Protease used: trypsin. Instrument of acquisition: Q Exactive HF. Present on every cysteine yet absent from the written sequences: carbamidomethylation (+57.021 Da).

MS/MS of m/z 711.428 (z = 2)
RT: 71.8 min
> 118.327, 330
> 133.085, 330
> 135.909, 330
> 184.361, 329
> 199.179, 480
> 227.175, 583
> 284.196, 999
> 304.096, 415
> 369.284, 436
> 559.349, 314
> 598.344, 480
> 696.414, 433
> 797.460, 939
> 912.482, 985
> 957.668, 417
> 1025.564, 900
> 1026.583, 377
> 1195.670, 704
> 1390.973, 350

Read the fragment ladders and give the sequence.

The precursor has m/z 711.428 and charge 2+, which gives a neutral mass of 1420.841 Da.

Starting from water plus a proton (19.018), the y series reads from the C-terminus:
y 559.349: +540.331 = a stretch of undetermined residues
y 696.414: +137.065 = H
y 797.460: +101.046 = T
y 912.482: +115.022 = D
y 1025.564: +113.082 = L/I
y 1195.670: +170.106 = a gap that fits A + V, or G + L/I (order open)
How far from the last y ion to MH+? 226.18 = tentatively L/I + L/I

b ladder as read from the N-terminus, with a proton (1.007) as the base:
b2 227.175: +226.168 = tentatively L/I + L/I
b3 284.196: +57.021 = G

Between the cleavages of b 284.196 and y 1025.564, by the precursor mass: 113.10 = L/I

From these steps alone: <226.168>GLLDTH<540.331>. L is written for L/I.

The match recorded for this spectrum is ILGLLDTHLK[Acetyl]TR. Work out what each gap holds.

226.168: IL, 226.168 by calculation
540.331: LK[Acetyl]TR, 540.338 by calculation
Calculated mass 1420.840 Da; observed 1420.841 Da.

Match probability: 99%
Assignments: y4+ = 559.35; y5+ = 696.41; y6+ = 797.46; y7+ = 912.48; y8+ = 1025.56; y10+ = 1195.67; y10++ = 598.34; b2+ = 227.18; b3+ = 284.20; a2+ = 199.18